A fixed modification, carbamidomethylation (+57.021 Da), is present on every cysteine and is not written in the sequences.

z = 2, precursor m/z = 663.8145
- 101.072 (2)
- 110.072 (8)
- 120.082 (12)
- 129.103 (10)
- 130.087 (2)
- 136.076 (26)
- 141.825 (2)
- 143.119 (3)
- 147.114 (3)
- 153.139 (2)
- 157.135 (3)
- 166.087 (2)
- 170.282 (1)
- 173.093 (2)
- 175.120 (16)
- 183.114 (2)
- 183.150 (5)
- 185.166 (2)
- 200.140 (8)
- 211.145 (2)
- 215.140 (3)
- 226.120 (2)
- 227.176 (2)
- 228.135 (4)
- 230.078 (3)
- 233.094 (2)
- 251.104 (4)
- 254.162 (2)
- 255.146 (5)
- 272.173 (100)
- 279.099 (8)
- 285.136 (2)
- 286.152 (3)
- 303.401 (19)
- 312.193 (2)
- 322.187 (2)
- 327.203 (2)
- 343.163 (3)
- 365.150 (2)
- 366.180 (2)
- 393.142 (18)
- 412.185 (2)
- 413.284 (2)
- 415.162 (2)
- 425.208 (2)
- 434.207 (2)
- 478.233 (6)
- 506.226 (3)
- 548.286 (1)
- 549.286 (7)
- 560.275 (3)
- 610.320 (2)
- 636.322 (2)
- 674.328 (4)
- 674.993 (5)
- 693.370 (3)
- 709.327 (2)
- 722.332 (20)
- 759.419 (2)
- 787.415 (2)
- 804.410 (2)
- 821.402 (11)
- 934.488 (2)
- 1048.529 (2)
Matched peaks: 175.120 [y1 +R] | 272.173 [y2 +P] | 722.332 [y6] | 821.402 [y7 +V] | 934.488 [y8 +L] | 1048.529 [y9 +N] | 279.099 [b2 +YD] | 393.142 [b3 +N] | 506.226 [b4 +L] | 254.162 [y2-H2O] | 255.146 [y2-NH3] | 251.104 [a2] | 365.150 [a3] | 478.233 [a4] | 200.140 [NL-CO internal] | 228.135 [NL internal] | 230.078 [DN internal] | 327.203 [NLV internal] | 343.163 [DNL internal] | 120.082 [F immonium] | 136.076 [Y immonium]
Suggested sequence: YDNLVGMFDPR, probability 0.99
Modified residues: none; Molecular formula: C59H87N15O18S; Calculated mass: 1325.6074 Da; Bonds covered: 6 of 10; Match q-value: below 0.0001; From protein: histidine--tRNA ligase (HisRS, Q8IQX8); Protein's organism: Drosophila melanogaster; Neutral mass: 1325.614 Da; Residues whose order the peaks leave open: Y1-D2, G6-D9

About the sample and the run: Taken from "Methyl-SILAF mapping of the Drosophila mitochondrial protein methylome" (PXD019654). Biological source: Drosophila melanogaster. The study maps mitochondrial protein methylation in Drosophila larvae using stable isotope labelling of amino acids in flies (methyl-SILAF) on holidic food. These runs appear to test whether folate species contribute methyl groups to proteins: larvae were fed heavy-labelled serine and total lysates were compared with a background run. The digestion used trypsin. Fragmentation mode: HCD.